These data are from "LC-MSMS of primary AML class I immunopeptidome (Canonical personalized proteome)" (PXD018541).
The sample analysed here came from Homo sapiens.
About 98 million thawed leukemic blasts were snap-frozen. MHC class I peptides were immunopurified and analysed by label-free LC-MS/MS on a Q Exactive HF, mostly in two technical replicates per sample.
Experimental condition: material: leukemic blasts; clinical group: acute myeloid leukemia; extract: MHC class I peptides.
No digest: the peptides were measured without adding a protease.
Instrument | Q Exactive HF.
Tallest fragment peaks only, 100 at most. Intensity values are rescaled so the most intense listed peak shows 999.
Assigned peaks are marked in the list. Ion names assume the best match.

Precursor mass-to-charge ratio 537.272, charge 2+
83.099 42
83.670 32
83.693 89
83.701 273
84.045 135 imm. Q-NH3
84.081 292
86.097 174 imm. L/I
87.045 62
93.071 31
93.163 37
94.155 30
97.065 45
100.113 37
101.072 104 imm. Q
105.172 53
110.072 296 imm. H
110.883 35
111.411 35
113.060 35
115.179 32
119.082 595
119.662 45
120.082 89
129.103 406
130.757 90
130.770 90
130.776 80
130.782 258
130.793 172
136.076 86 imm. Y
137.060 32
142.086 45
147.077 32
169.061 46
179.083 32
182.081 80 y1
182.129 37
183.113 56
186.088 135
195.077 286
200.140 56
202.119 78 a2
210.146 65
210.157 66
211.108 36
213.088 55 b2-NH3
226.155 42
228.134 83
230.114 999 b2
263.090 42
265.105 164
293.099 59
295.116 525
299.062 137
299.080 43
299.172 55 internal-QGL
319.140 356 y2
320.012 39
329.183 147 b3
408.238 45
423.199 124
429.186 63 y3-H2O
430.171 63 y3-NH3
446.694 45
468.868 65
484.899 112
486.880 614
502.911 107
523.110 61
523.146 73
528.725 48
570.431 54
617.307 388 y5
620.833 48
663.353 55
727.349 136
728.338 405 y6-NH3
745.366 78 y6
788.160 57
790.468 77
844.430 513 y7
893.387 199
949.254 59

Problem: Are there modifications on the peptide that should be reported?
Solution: No, there is none to report.

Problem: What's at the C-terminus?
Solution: It is tyrosine (Y).

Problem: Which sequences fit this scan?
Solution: TQVQGLQHY
Confidence in the match: 0.99

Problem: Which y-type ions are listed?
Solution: y1, y2, y5, y6 and y7.